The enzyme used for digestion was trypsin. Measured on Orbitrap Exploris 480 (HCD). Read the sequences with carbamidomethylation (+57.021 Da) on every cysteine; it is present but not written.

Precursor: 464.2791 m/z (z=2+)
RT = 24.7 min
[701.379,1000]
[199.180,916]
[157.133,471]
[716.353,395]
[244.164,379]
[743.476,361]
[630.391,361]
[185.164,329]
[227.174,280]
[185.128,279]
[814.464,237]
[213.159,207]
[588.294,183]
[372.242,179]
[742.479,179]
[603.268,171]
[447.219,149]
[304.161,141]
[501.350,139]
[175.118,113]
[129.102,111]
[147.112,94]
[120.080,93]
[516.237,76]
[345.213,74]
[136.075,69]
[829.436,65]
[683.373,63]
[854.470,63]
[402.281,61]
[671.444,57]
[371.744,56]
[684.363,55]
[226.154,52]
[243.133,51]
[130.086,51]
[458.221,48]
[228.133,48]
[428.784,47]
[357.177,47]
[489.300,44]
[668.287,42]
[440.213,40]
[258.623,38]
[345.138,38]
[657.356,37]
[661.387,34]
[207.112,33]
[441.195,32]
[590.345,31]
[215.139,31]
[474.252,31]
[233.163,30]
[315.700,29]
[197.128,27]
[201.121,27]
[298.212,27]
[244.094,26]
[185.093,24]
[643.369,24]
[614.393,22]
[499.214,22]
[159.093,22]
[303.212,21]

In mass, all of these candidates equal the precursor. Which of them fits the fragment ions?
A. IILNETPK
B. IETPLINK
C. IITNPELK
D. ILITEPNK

Option A: IILNETPK.

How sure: secure, 99%
Ions assigned: 701.379 y6; 199.180 a2; 244.164 y2; 227.174 b2; 814.464 y7; 588.294 y5; 129.102 y1-H2O; 147.112 y1; 345.213 y3; 683.373 y6-H2O; 226.154 y2-H2O; 130.086 y1-NH3; 458.221 int. LNET; 357.177 int. LNE; 345.138 int. NET; 474.252 y4